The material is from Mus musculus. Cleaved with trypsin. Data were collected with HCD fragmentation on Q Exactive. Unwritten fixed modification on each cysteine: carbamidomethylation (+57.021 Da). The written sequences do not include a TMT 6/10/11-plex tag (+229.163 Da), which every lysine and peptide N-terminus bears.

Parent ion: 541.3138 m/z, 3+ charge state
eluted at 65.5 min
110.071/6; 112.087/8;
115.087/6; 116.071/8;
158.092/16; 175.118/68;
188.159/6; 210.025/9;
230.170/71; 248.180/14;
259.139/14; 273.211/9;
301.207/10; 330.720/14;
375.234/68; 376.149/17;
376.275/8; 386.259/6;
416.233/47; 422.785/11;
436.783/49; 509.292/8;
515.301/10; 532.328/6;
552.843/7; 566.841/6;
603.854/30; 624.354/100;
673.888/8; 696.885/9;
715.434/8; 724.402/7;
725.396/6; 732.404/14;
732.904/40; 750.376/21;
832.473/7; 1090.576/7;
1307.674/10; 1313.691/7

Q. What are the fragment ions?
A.
* 112.087 = R-NH3 immonium
* 158.092 = y1-NH3
* 175.118 = y1
* 230.170 = cleaved tag
* 259.139 = y2-NH3
* 273.211 = a1
* 301.207 = b1
* 375.234 = y3
* 376.149 = internal-PYD
* 416.233 = b2
* 436.783 = b4(2+)
* 515.301 = b3
* 566.841 = b6(2+)
* 603.854 = y8(2+)
* 624.354 = b7(2+)
* 673.888 = b8(2+)
* 750.376 = y6

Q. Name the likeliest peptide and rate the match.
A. ADVKPYDVTR (prob. 0.99)

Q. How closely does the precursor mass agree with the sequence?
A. That is an error of -2.8 ppm, since the calculated m/z is 541.3153.

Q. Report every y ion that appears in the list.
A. y1, y3, y6 and y8.

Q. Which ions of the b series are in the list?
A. b1, b2, b3, b4, b6, b7 and b8.

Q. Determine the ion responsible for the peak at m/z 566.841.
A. Ion: b6(2+). m/z: 566.841. Corresponds to the first 6 residues (ADVKPY), charge 2+.